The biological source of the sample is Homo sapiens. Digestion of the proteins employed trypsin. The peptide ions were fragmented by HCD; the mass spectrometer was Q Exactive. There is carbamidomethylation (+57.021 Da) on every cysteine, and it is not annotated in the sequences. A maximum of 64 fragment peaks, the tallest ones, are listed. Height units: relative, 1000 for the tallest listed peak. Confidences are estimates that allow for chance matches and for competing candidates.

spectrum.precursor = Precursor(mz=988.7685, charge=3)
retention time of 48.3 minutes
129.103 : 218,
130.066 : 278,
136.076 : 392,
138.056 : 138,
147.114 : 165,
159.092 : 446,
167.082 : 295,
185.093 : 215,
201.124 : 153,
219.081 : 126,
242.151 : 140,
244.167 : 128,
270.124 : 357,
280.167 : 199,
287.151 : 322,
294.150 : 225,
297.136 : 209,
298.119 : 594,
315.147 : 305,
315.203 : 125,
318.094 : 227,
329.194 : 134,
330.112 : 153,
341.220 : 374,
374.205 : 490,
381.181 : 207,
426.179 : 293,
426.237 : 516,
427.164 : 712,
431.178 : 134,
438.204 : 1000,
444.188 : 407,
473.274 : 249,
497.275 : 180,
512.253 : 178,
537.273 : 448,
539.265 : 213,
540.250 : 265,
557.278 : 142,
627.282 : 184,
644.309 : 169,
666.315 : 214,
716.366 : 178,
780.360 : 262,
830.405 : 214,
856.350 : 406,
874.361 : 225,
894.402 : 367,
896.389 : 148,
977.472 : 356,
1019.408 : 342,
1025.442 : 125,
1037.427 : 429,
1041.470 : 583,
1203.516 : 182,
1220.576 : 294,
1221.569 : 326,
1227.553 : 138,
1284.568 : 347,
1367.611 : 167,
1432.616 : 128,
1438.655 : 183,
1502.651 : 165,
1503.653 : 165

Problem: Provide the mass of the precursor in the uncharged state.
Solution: 2963.284 Da, found by subtracting 1.00728 from the m/z and multiplying the difference by 3.

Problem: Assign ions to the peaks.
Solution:
- y1, 147.11
- y2, 294.15
- y3, 381.18
- y4, 438.20
- y5, 537.27
- y6, 666.32
- y7, 780.36
- y8, 894.40
- y9, 1041.47
- y10, 1227.55
- y11, 1284.57
- y13, 1502.65
- b2, 315.15
- b3, 444.19
- b4, 557.28
- b5, 644.31
- b7, 874.36
- b8, 1037.43
- y1-H2O, 129.10
- y4-CH4SO, 374.21
- y5-CH4SO, 473.27
- y8-CH4SO, 830.41
- y9-CH4SO, 977.47
- y11-CH4SO, 1220.58
- y12-CH4SO, 1367.61
- y13-CH4SO, 1438.66
- b2-H2O, 297.14
- b2-NH3, 298.12
- b3-H2O, 426.18
- b3-NH3, 427.16
- b4-H2O, 539.27
- b4-NH3, 540.25
- b5-NH3, 627.28
- b7-H2O, 856.35
- b8-H2O, 1019.41
- a2, 287.15
- int. PS-H2O, 167.08
- int. PS, 185.09
- int. IS, 201.12
- int. AM(+15.99), 219.08
- int. LQ, 242.15
- int. SDD, 318.09
- int. PSLQ, 426.24
- int. ISDD, 431.18
- int. PSLQA, 497.28
- Y immonium, 136.08
- W immonium, 159.09
- y13 isotope, 1503.65

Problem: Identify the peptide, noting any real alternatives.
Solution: QWEISDDYPSLQAM(+15.99)GWFNNEVGSM(+15.99)K [99%]

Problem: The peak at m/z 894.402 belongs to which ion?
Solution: That peak, m/z 894.402, is y8: the last 8 residues (NNEVGSMK), charge 1+.

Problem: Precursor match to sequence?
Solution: +3.2 ppm, based on a calculated m/z of 988.7653.

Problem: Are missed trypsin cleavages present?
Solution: No missed cleavages.